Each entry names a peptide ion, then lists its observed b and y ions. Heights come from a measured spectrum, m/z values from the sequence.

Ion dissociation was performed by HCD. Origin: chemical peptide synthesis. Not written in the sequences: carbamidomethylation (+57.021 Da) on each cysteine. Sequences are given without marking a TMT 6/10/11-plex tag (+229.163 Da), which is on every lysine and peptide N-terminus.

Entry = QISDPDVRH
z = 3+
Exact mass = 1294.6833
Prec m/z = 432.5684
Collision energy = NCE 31
156.077 ... 15 = y1
206.127 ... 8 = y3++
312.167 ... 56 = y5++
358.229 ... 100 = b1
411.246 ... 66 = y3
471.313 ... 41 = b2
526.273 ... 51 = y4
558.345 ... 17 = b3
623.326 ... 56 = y5
673.372 ... 92 = b4
738.353 ... 6 = y6
825.385 ... 3 = y7
885.452 ... 5 = b6

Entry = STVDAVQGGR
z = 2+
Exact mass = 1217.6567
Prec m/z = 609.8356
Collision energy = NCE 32
175.119 ... 19 = y1
232.140 ... 3 = y2
289.162 ... 6 = y3
317.202 ... 12 = b1
417.220 ... 5 = y4
418.250 ... 8 = b2
516.289 ... 4 = y5
517.318 ... 7 = b3
587.326 ... 100 = y6
632.345 ... 87 = b4
702.353 ... 12 = y7
703.382 ... 35 = b5
801.421 ... 11 = y8
802.451 ... 34 = b6
902.469 ... 20 = y9
930.509 ... 19 = b7
987.531 ... 5 = b8
1044.552 ... 12 = b9

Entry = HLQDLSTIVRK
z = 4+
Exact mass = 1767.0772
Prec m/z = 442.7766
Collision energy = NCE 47
184.118 ... 11 = b1++
304.690 ... 3 = b3++
316.226 ... 1 = y3++
362.203 ... 6 = b4++
367.229 ... 100 = b1
372.768 ... 2 = y4++
376.276 ... 22 = y1
423.292 ... 3 = y5++
466.808 ... 8 = y6++
480.313 ... 15 = b2
523.350 ... 6 = y7++
580.864 ... 3 = y8++
608.372 ... 2 = b3
631.445 ... 1 = y3
723.399 ... 4 = b4

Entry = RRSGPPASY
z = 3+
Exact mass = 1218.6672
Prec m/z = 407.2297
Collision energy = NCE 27
182.081 ... 100 = y1
269.113 ... 56 = y2
343.717 ... 5 = b4++
392.243 ... 11 = b5++
440.769 ... 18 = b6++
476.288 ... 93 = b7++
519.804 ... 69 = b8++
534.256 ... 4 = y5

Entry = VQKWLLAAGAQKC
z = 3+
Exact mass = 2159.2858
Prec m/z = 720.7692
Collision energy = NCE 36
179.048 ... 4 = y1
329.239 ... 15 = b1
407.781 ... 23 = b3++
432.234 ... 2 = y6++
457.297 ... 7 = b2
467.753 ... 2 = y7++
500.821 ... 53 = b4++
536.306 ... 19 = y2
557.363 ... 100 = b5++
613.905 ... 81 = b6++
649.423 ... 72 = b7++
664.365 ... 17 = y3
684.942 ... 37 = b8++
713.453 ... 22 = b9++
735.402 ... 9 = y4
748.971 ... 14 = b10++
792.424 ... 41 = y5
813.001 ... 10 = b11++
814.555 ... 4 = b3
852.505 ... 4 = y11++
863.461 ... 34 = y6
916.534 ... 11 = y12++
934.498 ... 33 = y7
1000.634 ... 3 = b4
1047.582 ... 21 = y8
1113.719 ... 6 = b5
1160.666 ... 8 = y9
1226.802 ... 3 = b6
1297.840 ... 2 = b7
1346.745 ... 3 = y10

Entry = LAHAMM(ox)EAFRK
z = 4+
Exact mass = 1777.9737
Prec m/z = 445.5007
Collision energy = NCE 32
276.179 ... 100 = b3++
311.697 ... 38 = b4++
340.226 ... 1 = y3++
343.254 ... 15 = b1
375.745 ... 16 = y4++
376.276 ... 7 = y1
377.218 ... 7 = b5++
386.538 ... 2 = y7+++
410.217 ... 1 = y8+++
414.291 ... 97 = b2
440.266 ... 15 = y5++
450.735 ... 5 = b6++
455.904 ... 4 = y9+++
468.576 ... 1 = b10+++
513.784 ... 23 = y6++
515.257 ... 5 = b7++
550.775 ... 2 = b8++
551.350 ... 21 = b3
579.304 ... 27 = y7++
614.823 ... 32 = y8++
622.387 ... 5 = b4

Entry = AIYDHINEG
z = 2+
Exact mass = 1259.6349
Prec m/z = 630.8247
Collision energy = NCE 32
205.082 ... 2 = y2
301.207 ... 2 = b1
319.125 ... 8 = y3
414.291 ... 6 = b2
415.224 ... 100 = b5++
471.766 ... 16 = b6++
528.787 ... 34 = b7++
569.268 ... 3 = y5
577.355 ... 5 = b3
593.309 ... 22 = b8++
692.382 ... 74 = b4
829.441 ... 38 = b5
942.525 ... 8 = b6

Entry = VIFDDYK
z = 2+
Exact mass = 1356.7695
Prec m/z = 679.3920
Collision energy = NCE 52
329.239 ... 100 = b1
376.276 ... 21 = y1
442.323 ... 18 = b2
539.339 ... 18 = y2
589.391 ... 2 = b3
654.366 ... 4 = y3
704.418 ... 4 = b4
769.393 ... 2 = y4
819.445 ... 3 = b5
916.461 ... 1 = y5

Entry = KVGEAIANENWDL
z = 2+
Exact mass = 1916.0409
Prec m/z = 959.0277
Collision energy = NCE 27
433.208 ... 5 = y3
528.845 ... 18 = b6++
547.251 ... 3 = y4
564.363 ... 13 = b7++
587.428 ... 9 = b1
621.385 ... 18 = b8++
676.294 ... 1 = y5
685.906 ... 44 = b9++
686.497 ... 3 = b2
742.927 ... 100 = b10++
790.337 ... 2 = y6
835.967 ... 45 = b11++
861.374 ... 3 = y7
872.561 ... 8 = b4
893.480 ... 98 = b12++
943.598 ... 11 = b5
1045.495 ... 1 = y9
1056.682 ... 17 = b6
1127.719 ... 11 = b7
1241.762 ... 6 = b8
1370.804 ... 5 = b9
1484.847 ... 4 = b10

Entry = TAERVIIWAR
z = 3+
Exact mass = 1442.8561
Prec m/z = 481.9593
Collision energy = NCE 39
175.119 ... 100 = y1
246.156 ... 12 = y2
273.163 ... 2 = y4++
331.218 ... 14 = b1
344.203 ... 55 = b4++
393.737 ... 13 = b5++
402.255 ... 32 = b2
432.235 ... 51 = y3
450.279 ... 41 = b6++
457.290 ... 31 = y7++
506.821 ... 55 = b7++
521.811 ... 2 = y8++
531.298 ... 36 = b3
545.319 ... 72 = y4
557.330 ... 14 = y9++
599.861 ... 46 = b8++
635.379 ... 34 = b9++
658.404 ... 53 = y5
757.472 ... 33 = y6
899.551 ... 4 = b6
1012.635 ... 6 = b7

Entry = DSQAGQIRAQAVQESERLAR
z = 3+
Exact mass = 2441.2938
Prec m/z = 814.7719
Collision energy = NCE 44
175.119 ... 100 = y1
246.156 ... 20 = y2
258.174 ... 7 = y4++
345.197 ... 98 = b1
359.240 ... 64 = y3
366.212 ... 8 = y6++
432.229 ... 40 = b2
515.341 ... 11 = y4
543.299 ... 20 = b8++
544.296 ... 4 = y9++
560.288 ... 88 = b3
578.817 ... 4 = b9++
631.325 ... 57 = b4
642.847 ... 30 = b10++
678.365 ... 47 = b11++
679.363 ... 9 = y12++
688.346 ... 56 = b5
727.899 ... 28 = b12++
731.416 ... 4 = y6
791.929 ... 24 = b13++
816.405 ... 87 = b6
856.450 ... 17 = b14++
899.966 ... 9 = b15++
929.489 ... 22 = b7
964.487 ... 9 = b16++
1042.538 ... 4 = b17++
1049.559 ... 6 = y19++
1134.598 ... 8 = b19++
1454.791 ... 6 = b12

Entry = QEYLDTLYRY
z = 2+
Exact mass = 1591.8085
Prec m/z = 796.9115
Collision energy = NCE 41
182.081 ... 2 = y1
338.182 ... 12 = y2
358.229 ... 28 = b1
487.271 ... 49 = b2
501.246 ... 6 = y3
614.330 ... 6 = y4
650.335 ... 49 = b3
706.375 ... 3 = b9++
715.377 ... 100 = y5
763.419 ... 20 = b4
830.404 ... 6 = y6
878.446 ... 78 = b5
943.488 ... 12 = y7
979.493 ... 27 = b6
1092.578 ... 8 = b7
1106.552 ... 10 = y8
1235.594 ... 7 = y9
1255.641 ... 5 = b8

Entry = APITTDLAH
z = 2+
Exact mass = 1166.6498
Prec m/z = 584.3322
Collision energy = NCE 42
156.077 ... 100 = y1
227.114 ... 20 = y2
228.116 ... 2 = y4++
301.207 ... 36 = b1
340.198 ... 2 = y3
398.260 ... 6 = b2
511.344 ... 19 = b3
612.392 ... 8 = b4
713.440 ... 4 = b5
828.466 ... 50 = b6
941.551 ... 5 = b7
1012.588 ... 2 = b8

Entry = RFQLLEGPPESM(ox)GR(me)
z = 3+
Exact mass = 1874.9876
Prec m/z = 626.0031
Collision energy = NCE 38
189.135 ... 14 = y1
193.639 ... 6 = b1++
246.156 ... 12 = y2
267.173 ... 4 = b2++
331.203 ... 26 = b3++
353.663 ... 10 = y6++
386.271 ... 7 = b1
387.745 ... 36 = b4++
402.189 ... 23 = y7++
444.287 ... 52 = b5++
480.223 ... 8 = y4
508.808 ... 80 = b6++
533.340 ... 8 = b2
537.319 ... 100 = b7++
585.845 ... 49 = b8++
609.266 ... 7 = y5
634.372 ... 9 = b9++
661.398 ... 12 = b3
698.893 ... 32 = b10++
706.319 ... 37 = y6
742.409 ... 16 = b11++
774.482 ... 15 = b4
803.372 ... 8 = y7
887.566 ... 17 = b5
989.436 ... 6 = y9
1016.609 ... 25 = b6
1073.630 ... 39 = b7